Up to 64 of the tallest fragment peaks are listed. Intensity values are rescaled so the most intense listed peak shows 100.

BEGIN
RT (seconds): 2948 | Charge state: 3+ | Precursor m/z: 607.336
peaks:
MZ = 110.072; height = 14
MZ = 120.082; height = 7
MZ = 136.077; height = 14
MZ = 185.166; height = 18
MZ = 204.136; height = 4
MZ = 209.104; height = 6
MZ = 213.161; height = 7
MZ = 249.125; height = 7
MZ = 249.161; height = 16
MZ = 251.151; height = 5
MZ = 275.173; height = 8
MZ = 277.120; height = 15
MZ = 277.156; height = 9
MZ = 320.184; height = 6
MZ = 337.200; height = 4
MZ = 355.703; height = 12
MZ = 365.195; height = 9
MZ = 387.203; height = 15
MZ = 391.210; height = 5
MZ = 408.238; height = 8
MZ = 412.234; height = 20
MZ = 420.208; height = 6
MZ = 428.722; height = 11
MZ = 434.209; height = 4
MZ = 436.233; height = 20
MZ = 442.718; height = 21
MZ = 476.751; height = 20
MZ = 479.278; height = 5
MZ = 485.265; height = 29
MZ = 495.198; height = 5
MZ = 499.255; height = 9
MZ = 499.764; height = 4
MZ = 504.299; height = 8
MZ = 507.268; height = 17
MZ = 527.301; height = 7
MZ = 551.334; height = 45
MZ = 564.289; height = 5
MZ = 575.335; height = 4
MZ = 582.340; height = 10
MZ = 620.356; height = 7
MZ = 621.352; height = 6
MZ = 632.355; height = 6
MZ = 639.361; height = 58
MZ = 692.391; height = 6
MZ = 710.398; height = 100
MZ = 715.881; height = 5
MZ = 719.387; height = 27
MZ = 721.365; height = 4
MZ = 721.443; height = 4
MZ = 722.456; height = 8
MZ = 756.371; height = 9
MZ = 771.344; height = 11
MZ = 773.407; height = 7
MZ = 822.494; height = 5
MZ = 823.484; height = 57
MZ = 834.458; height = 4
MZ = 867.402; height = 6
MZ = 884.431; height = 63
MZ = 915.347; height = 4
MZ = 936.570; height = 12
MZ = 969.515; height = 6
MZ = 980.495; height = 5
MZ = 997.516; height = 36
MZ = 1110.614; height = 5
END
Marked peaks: y8 710.398, b7 884.431, y7 639.361, y9 823.484, b8 997.516, b7++ 442.718, y4 412.234, a2 249.161, immonium H 110.072, immonium Y 136.077, y10 936.570, y8++ 355.703, y6 582.340, int GGLH 365.195, b6 756.371, b2 277.156, y3 275.173, b4 527.301, y7++ 320.184, a8 969.515, b7-NH3 867.402, int HA 209.104, int LH 251.151, b8-NH3 980.495, int HN[+0.9840]NQ 495.198, y14++ 715.881, y2 204.136, b7-NH3++ 434.209
Likeliest peptide: LYLHN[+0.9840]NQLLAGGLHAGK (80%); or LYLHNN[+0.9840]QLLAGGLHAGK (15%)
Positional isomers that this scan does not fully resolve.
Protein match: Interleukin-36 receptor antagonist protein (IL36RN, Q9UBH0)
Precursor neutral mass: 1818.986 Da

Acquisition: Biological source: Homo sapiens. Fragmentation was done with HCD.